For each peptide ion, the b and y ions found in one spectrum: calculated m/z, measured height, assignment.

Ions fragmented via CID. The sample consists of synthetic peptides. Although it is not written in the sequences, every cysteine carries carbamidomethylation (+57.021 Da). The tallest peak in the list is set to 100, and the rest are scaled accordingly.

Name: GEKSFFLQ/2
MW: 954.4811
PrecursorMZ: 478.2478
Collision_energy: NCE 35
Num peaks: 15
147.076 31 y1
187.071 11 b2
260.160 35 y2
315.166 9 b3
385.216 2 y6^2
402.198 10 b4
405.213 5 b7^2
407.229 27 y3
449.737 8 y7^2
549.267 24 b5
554.297 11 y4
641.329 17 y5
696.335 43 b6
769.424 31 y6
809.419 100 b7

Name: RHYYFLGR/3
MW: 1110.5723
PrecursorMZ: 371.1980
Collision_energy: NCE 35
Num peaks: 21
147.587 5 b2^2
173.116 6 y3^2
175.119 46 y1
229.119 20 b3^2
232.140 31 y2
246.650 14 y4^2
294.167 39 b2
310.651 49 b4^2
328.182 20 y5^2
345.224 66 y3
384.185 14 b5^2
409.713 15 y6^2
440.727 8 b6^2
457.231 47 b3
469.238 13 b7^2
478.243 26 y7^2
492.293 100 y4
620.294 19 b4
655.356 13 y5
767.362 6 b5
818.420 1 y6

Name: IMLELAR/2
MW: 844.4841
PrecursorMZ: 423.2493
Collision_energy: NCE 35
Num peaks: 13
175.119 2 y1
245.132 30 b2
246.156 6 y2
301.187 3 y5^2
358.216 7 b3
359.240 7 y3
366.707 2 y6^2
487.258 3 b4
488.283 16 y4
600.343 2 b5
601.367 100 y5
671.380 2 b6
732.407 7 y6

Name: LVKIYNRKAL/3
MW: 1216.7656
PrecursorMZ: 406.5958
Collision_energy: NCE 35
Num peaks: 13
213.160 7 b2
341.255 1 b3
382.724 4 y6^2
439.266 17 y7^2
454.339 2 b4
487.335 1 y4
503.314 100 y8^2
508.324 4 b8^2
543.843 12 b9^2
552.848 42 y9^2
601.378 2 y5
764.441 3 y6
877.525 2 y7